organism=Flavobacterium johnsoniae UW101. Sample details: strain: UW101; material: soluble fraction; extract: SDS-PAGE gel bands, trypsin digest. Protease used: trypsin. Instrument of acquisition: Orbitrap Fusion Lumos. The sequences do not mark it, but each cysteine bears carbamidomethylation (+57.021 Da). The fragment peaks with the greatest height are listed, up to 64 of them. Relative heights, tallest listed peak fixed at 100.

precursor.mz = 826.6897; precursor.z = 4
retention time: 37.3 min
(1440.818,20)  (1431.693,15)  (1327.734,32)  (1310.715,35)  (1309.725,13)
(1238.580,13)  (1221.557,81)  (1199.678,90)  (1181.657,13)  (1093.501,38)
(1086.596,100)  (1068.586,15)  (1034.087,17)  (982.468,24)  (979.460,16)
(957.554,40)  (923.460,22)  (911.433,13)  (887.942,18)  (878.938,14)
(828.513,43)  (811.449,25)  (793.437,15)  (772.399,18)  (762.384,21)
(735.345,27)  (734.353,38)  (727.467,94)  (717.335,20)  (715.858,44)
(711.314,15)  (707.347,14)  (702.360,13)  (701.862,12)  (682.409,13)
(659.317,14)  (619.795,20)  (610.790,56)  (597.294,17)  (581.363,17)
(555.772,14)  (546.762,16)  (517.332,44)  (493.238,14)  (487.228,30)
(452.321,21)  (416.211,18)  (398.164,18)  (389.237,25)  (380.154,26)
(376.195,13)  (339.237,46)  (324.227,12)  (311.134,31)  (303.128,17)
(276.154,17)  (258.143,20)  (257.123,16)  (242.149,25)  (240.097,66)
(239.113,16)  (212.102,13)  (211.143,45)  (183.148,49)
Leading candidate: QQASISHPFNQPLLSSGALQIEETPIKIEK
Confidence: high, 90%
Formula: C147H239N39O47
Monoisotopic mass: 3302.7511 Da
Precursor error: -6.5 ppm
Intensity explained: 83%
Protein match: 6,7-dimethyl-8-ribityllumazine synthase (ribH, A5FNH3)
Protein positions: 160-189
Neutral mass: 3302.730 Da
Stretches of unproven order: A3-N10, P12-A18, P25-I26, E29-K30
Ion assignments: {"276.154": "y2", "389.237": "y3", "517.332": "y4", "727.467": "y6", "828.513": "y7", "957.554": "y8", "1086.596": "y9", "1199.678": "y10", "1327.734": "y11", "1440.818": "y12", "257.123": "b2", "555.772": "b10++", "1238.580": "b11", "619.795": "b11++", "258.143": "y2-H2O", "1068.586": "y9-H2O", "1309.725": "y11-H2O", "1310.715": "y11-NH3", "239.113": "b2-H2O", "240.097": "b2-NH3", "311.134": "b3-NH3", "398.164": "b4-NH3", "597.294": "b6-H2O", "734.353": "b7-H2O", "735.345": "b7-NH3", "416.211": "b8-H2O++", "979.460": "b9-NH3", "1093.501": "b10-NH3", "546.762": "b10-H2O++", "1221.557": "b11-NH3", "610.790": "b11-H2O++", "659.317": "b12-H2O++", "1431.693": "b13-NH3", "715.858": "b13-H2O++", "772.399": "b14-H2O++", "887.942": "b17-H2O++", "923.460": "b18-H2O++", "183.148": "internal-PL-CO", "211.143": "internal-PL", "242.149": "internal-LQ", "303.128": "internal-SSGA", "324.227": "internal-PLL", "339.237": "internal-PIK", "452.321": "internal-PIKI", "487.228": "internal-PFNQ", "581.363": "internal-PIKIE"}